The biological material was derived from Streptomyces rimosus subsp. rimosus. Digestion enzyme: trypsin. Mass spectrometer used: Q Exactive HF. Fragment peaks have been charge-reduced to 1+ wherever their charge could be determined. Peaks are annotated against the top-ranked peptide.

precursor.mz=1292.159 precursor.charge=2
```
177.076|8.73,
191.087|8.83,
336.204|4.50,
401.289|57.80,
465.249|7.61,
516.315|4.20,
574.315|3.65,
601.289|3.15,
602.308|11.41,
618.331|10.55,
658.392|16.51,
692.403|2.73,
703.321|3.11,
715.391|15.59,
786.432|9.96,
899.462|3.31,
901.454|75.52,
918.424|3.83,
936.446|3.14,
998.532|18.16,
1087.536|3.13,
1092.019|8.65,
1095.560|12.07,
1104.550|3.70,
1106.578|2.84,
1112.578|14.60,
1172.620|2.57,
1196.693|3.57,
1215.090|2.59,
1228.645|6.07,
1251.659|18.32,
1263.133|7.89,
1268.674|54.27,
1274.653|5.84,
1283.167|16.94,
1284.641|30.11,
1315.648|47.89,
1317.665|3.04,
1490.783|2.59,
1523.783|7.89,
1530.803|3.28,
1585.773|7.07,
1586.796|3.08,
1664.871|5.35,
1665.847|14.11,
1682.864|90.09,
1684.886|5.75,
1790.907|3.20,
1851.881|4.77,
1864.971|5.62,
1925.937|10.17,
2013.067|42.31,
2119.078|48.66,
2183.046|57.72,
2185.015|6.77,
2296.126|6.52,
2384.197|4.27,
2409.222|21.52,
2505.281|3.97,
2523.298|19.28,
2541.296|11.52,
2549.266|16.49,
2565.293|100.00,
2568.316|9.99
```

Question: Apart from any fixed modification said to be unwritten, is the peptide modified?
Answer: No, there is none to report.

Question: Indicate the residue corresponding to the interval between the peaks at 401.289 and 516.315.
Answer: Observed 115.026, residue mass 115.027, matched to aspartate (D).

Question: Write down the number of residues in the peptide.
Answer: Peptide length = 22 residues.

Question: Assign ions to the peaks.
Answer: 401.289: y3 +IIR | 516.315: y4 +D | 658.392: y6 +AA | 998.532: y9 +PNE | 1112.578: y10 +N | 1268.674: y11 +R | 899.462: y15(2+) | 2119.078: y18 +HLA | 336.204: b3 +VVH | 465.249: b4 +E | 602.308: b5 +H | 715.391: b6 +L | 786.432: b7 +A | 901.454: b8 +D | 1087.536: b9 +W | 1315.648: b11 +LD | 1682.864: b14 +RNP | 1925.937: b16 +NE | 2183.046: b19 +AAD | 1092.019: b19(2+) | 2296.126: b20 +I | 2409.222: b21 +I | 1095.560: y10-17 | 1251.659: y11-17 | 1664.871: y14-18 | 1665.847: y14-17 | 574.315: a5 | 1283.167: precursor-18(2+)

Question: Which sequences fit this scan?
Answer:
* VVHEHLADWLDRNPNEAADIIR - 0.99

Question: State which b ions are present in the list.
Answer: b3, b4, b5, b6, b7, b8, b9, b11, b14, b16, b19, b20 and b21.

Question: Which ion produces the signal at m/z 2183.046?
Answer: That's b19 at m/z 2183.046, in other words the first 19 residues (VVHEHLADWLDRNPNEAAD), charge 1+.

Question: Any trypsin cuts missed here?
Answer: 1, namely after R12.

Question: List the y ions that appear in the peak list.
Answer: y3, y4, y6, y9, y10, y11, y15 and y18.